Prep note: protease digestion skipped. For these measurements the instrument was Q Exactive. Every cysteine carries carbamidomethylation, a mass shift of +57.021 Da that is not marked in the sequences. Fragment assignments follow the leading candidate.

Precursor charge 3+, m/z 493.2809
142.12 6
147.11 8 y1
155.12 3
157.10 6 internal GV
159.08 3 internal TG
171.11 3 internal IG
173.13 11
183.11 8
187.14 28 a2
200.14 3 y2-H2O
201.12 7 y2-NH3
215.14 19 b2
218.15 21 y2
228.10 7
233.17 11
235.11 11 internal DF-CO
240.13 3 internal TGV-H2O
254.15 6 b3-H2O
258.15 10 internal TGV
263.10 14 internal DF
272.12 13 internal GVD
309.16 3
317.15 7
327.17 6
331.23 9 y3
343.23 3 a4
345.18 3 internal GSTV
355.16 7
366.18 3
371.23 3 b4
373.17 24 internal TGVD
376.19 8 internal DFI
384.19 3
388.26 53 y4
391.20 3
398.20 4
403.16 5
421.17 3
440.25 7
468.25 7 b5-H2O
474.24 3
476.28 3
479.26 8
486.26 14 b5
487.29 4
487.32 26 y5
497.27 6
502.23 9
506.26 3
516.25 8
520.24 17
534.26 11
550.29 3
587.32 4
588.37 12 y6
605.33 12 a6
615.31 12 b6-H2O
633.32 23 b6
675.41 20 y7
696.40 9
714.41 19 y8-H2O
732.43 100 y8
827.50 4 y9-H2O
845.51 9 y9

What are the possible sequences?
ITGVDFIGSTVGLAK
Match confidence: 99%

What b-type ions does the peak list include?
b2, b4, b5 and b6.

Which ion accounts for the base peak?
Peak m/z 732.43 -> y8: the last 8 residues (GSTVGLAK), charge 1+.